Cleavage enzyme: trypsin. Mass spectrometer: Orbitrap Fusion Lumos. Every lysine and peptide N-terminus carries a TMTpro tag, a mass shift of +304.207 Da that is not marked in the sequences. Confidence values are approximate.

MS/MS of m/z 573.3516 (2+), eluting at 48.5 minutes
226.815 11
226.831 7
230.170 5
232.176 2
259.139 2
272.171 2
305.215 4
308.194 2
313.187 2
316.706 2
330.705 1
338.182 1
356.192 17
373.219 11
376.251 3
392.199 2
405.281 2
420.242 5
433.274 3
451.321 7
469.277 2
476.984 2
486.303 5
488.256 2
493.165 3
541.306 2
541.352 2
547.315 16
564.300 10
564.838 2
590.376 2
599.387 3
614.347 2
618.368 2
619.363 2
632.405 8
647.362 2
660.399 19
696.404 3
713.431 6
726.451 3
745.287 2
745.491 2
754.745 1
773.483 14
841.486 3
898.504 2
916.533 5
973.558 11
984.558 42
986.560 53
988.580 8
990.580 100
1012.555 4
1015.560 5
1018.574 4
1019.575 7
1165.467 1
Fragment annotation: y3 +PTR 373.219 | y4 +L 486.303 | y5 +I 599.387 | y6 +N 713.431 | b1 +Q 433.274 | b2 +N 547.315 | b3 +I 660.399 | b4 +L 773.483 | y2-17 259.139 | y3-17 356.192 | y4-17 469.277 | y6-17 696.404 | a1 405.281 | a3 632.405 | a4 745.491 | parent-17^2 564.838 | whole tag 305.215
Candidates: {"QNILPTR": "probable"}
Modified residues: only the fixed ones; Theoretical neutral mass: 1144.6889 Da; Mass error: -0.2 ppm; Explained intensity: 26%; Measured neutral mass: 1144.689 Da; Order taken from the database: P5-R7